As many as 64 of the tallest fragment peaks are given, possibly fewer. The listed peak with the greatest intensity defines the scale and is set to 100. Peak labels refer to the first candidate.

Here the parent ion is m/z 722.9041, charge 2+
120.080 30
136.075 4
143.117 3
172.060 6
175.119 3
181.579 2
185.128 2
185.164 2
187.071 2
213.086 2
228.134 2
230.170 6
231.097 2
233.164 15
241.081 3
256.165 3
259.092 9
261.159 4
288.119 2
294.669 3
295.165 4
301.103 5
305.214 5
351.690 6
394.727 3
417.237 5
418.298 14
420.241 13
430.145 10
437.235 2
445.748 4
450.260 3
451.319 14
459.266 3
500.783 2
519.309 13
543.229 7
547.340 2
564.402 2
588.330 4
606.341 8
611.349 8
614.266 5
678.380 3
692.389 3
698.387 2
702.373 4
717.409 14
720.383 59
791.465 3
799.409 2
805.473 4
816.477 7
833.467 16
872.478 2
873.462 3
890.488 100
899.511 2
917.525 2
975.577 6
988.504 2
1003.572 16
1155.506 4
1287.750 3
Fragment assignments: 295.165 -> y2 +IY, 420.241 -> b1 +[TMTpro]-D, 519.309 -> b2 +V, 606.341 -> b3 +S, 720.383 -> b4 +N, 833.467 -> b5 +L, 890.488 -> b6 +G, 1003.572 -> b7 +I, 588.330 -> b3-H2O, 702.373 -> b4-H2O, 872.478 -> b6-H2O, 873.462 -> b6-NH3, 692.389 -> a4, 805.473 -> a5, 975.577 -> a7, 228.134 -> internal NL, 233.164 -> internal IF-CO, 261.159 -> internal IF, 120.080 -> imm. F, 136.075 -> imm. Y, 305.214 -> cleaved tag
Candidates:
#1 [TMTpro]-DVSNLGIFIY (99%)
Modifications: a TMTpro tag on the N-terminus
Explained intensity: 62%
Bonds covered: 8 of 9
From protein: Integral membrane protein 2A (Itm2a, Q61500)
Protein positions: 207-216
Neutral mass: 1443.794 Da
Order not shown by the fragments: I9-Y10

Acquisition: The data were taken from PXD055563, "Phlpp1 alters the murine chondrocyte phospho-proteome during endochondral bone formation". This sample is of Mus musculus origin. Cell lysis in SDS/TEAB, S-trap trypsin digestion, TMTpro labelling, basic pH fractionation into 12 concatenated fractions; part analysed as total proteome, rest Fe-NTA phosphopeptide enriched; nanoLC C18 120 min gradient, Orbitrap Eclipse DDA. Experimental condition: material: chondrocytes; extract: total protein (unenriched); fraction: 10. The digest was prepared with trypsin.